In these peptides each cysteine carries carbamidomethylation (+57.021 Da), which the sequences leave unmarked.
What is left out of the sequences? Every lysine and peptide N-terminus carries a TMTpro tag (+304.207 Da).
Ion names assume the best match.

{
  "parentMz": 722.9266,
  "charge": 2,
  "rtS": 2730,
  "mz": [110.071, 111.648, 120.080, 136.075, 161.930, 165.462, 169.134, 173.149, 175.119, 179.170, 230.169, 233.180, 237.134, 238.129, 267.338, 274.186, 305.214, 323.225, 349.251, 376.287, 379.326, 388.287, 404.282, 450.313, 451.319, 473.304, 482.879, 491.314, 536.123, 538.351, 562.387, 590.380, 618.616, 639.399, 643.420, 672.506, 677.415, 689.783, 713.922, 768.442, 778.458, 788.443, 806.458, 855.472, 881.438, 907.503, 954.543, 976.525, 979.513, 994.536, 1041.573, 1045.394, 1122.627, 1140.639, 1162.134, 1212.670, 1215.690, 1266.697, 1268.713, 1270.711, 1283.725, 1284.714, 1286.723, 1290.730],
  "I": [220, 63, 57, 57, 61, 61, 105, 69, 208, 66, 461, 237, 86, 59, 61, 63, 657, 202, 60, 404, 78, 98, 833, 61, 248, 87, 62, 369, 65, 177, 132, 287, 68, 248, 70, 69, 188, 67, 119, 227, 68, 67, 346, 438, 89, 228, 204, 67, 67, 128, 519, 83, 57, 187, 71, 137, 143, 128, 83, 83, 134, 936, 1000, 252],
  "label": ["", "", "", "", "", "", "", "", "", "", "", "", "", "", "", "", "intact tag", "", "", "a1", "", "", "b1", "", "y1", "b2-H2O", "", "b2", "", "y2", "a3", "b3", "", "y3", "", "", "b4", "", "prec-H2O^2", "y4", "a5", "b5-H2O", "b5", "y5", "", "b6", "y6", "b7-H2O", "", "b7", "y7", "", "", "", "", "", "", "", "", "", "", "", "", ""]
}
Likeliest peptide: VSVSQ(+0.98)TSK
ID confidence: high
Alternative assignments: -
Calculated monoisotopic mass: 1443.8430 Da; Mass error: -3.0 ppm; Matched intensity: 49%; Bonds covered: 7 of 7; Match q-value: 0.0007; Precursor neutral mass: 1443.839 Da; Order not fixed by the main ion series: none

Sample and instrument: The biological source of the sample is Homo sapiens. Enzyme: trypsin. Fragmentation was carried out by HCD, with Orbitrap Exploris 480 as the instrument.